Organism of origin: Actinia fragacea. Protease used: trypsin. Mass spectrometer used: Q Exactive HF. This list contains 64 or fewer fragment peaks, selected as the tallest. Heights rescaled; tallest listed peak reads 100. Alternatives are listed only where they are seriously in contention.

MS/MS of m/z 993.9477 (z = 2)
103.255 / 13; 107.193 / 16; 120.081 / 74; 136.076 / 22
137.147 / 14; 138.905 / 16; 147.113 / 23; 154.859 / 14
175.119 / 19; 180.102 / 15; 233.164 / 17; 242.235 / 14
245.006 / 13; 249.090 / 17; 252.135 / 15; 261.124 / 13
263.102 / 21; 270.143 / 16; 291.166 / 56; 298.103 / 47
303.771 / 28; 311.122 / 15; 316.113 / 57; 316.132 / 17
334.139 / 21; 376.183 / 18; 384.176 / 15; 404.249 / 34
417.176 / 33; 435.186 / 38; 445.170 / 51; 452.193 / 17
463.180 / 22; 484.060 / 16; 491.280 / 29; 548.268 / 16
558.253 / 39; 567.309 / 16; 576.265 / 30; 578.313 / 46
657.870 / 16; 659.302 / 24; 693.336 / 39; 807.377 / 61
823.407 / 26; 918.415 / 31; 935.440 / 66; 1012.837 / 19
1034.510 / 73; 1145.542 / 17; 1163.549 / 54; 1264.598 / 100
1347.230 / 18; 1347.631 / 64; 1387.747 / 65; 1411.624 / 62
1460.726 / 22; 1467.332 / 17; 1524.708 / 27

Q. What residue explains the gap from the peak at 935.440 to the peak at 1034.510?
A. Taking the difference yields 99.070, in agreement with valine (V), residue mass 99.068.

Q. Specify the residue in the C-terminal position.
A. Lysine, K.

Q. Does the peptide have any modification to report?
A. Yes, the peptide carries oxidation on M6.

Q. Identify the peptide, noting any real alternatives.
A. EADFLM[+15.9949]TEVQNDSSLGSK (prob. 99%)

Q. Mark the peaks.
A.
120.081,immonium F
147.113,y1
249.090,int(M[+15.9949]T)
261.124,int(LM[+15.9949])
263.102,int(DF)
291.166,y3
298.103,b3-H2O
316.113,b3
334.139,int(ADF)
376.183,int(DFL)
404.249,y4
435.186,a4
445.170,b4-H2O
463.180,b4
491.280,y5
548.268,a5
558.253,b5-H2O
576.265,b5
578.313,y6
659.302,b6-CH4SO
693.336,y7
807.377,y8
918.415,y9-NH3
935.440,y9
1034.510,y10
1145.542,y11-H2O
1163.549,y11
1264.598,y12
1347.631,y13-CH4SO
1411.624,y13
1460.726,y14-CH4SO
1524.708,y14